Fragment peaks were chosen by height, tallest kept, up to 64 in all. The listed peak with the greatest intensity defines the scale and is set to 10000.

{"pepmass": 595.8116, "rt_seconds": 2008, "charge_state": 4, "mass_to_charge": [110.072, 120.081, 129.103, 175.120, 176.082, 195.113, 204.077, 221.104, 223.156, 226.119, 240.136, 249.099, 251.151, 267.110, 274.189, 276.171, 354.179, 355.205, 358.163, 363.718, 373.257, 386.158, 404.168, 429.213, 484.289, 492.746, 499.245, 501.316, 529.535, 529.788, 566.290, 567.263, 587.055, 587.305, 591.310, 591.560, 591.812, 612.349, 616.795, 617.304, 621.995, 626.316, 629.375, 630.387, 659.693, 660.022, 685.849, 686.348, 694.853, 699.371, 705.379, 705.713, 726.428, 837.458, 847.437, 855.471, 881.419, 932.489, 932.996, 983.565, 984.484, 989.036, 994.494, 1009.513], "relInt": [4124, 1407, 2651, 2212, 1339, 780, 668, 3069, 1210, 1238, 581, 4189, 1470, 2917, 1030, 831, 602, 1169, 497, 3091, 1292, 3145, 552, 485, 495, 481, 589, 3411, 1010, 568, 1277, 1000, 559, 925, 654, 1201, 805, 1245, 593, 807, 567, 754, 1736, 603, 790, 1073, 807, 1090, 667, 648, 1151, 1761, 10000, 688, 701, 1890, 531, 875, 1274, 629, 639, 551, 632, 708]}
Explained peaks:
- y1, 175.12
- y2, 274.19
- y3, 373.26
- y4, 501.32
- y5, 629.38
- y6, 726.43
- y6^2, 363.72
- y7, 855.47
- y8, 983.57
- y15^2, 932.49
- y15^3, 622.00
- y16^2, 989.04
- y16^3, 659.69
- y17^3, 705.38
- b2, 267.11
- b3, 404.17
- y4-17, 484.29
- y5-17, 612.35
- y6-17^2, 355.21
- y7-18, 837.46
- b2-18, 249.10
- b3-18, 386.16
- b4-18, 499.25
- b9-18^2, 567.26
- b10-18^2, 616.80
- precursor-18^4, 591.31
- precursor-17^4, 591.56
- HL-28 internal, 223.16
- PQ internal, 226.12
- HL internal, 251.15
- FK internal, 276.17
- PQQ internal, 354.18
- Imm-H, 110.07
- Imm-F, 120.08
- precursor-17^4 13C, 591.81
- y16^3 13C, 660.02
- y17^3 13C, 705.71
- y15^2 13C, 933.00
Best match: EHHLSDREFVFKEPQQVVR
Reliability: very high
Molecular formula: C106H162N32O31
Calculated mass: 2379.2084 Da
Mass error: +3.7 ppm
Share of listed intensity explained: 73%
Source protein: Alpha-ketoglutarate-dependent dioxygenase alkB homolog 3 (ALKBH3, Q96Q83)
Residues: 46-64
Species: Homo sapiens
Observed mass: 2379.217 Da
Stretches of unproven order: E1-H2, S5-F11

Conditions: The sample under study is from Homo sapiens. Protease: trypsin. Fragmentation = HCD.